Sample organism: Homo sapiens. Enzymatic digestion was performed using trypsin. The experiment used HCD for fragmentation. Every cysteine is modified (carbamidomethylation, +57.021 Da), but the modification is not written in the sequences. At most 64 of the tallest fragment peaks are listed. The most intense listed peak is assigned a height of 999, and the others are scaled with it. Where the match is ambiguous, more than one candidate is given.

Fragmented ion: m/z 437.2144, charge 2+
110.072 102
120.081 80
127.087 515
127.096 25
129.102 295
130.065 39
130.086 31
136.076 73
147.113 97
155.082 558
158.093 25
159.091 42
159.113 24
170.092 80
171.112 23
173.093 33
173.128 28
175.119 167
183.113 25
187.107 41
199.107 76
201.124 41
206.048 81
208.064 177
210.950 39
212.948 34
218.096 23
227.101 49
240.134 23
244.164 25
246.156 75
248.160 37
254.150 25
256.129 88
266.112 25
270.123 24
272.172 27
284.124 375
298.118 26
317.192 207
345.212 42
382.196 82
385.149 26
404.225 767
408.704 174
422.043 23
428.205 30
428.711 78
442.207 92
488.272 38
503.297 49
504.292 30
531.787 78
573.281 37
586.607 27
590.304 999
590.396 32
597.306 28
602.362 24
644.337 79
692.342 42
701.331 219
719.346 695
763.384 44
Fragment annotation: y1 = 175.12; y2 = 246.16; y3 = 317.19; y4 = 404.23; y5 = 590.30; y6 = 719.35; y7^2+ = 408.70; b2 = 155.08; b3 = 284.12; y1-NH3 = 158.09; y5-NH3 = 573.28; y6-H2O = 701.33; b3-H2O = 266.11; a2 = 127.09; a3 = 256.13; p-H2O^2+ = 428.21; int PE-CO = 199.11; int PE = 227.10; immonium W = 159.09
Assignment: GPEWSAAR (99%)
Theoretical neutral mass: 872.4141 Da; Precursor error: +0.2 ppm; Matched intensity: 68%; Backbone bonds with an ion: 7 of 7; Source protein: Tubulin epsilon and delta complex protein 1 (TEDC1, Q86SX3); Residues: 393-400; Organism: Homo sapiens; Measured neutral mass: 872.414 Da; Residues the ladder does not order: none